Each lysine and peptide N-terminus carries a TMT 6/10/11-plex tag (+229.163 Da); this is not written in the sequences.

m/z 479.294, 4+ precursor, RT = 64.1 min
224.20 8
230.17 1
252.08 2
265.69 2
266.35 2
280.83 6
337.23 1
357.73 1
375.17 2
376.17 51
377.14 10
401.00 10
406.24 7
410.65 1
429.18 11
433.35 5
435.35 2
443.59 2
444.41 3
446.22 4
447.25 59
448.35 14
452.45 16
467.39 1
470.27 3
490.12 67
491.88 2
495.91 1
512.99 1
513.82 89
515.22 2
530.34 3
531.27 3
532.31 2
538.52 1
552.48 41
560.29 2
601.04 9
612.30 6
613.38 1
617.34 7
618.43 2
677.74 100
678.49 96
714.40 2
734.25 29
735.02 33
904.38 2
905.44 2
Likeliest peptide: GLPDAHLGLPPGLAK
Estimated confidence: 99%
Molecular formula: C83[13C]8H150N20[15N]2O22 | From protein: Protein Wiz (WIZ, O95785) | Location: 919-933 | Taxon: Homo sapiens | Observed mass: 1913.147 Da | Residues whose order the peaks leave open: G1-D4, A5-L9
Fragment matches:
376.17  y1 +K
447.25  y2 +A
224.20  y2^2
560.29  y3 +L
280.83  y3^2
617.34  y4 +G
406.24  y6^2 +PP
612.30  b4
552.48  b9^2
601.04  b10^2 +P
677.74  b12^2 +PG
734.25  b13^2 +L
429.18  y2-18
377.14  y1 iso1
448.35  y2 iso1
613.38  b4 iso1
618.43  y4 iso1

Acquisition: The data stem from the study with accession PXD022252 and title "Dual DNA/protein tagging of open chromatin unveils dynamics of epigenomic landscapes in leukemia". Biological source: Homo sapiens. Recorded for this sample: material: nuclear lysate; extract: streptavidin enrichment of biotin-tagged chromatin proteins. The proteins had been digested by trypsin. Spectra were acquired by CID fragmentation; the instrument was LTQ Orbitrap. Expect fragment mass errors of up to 0.5 m/z.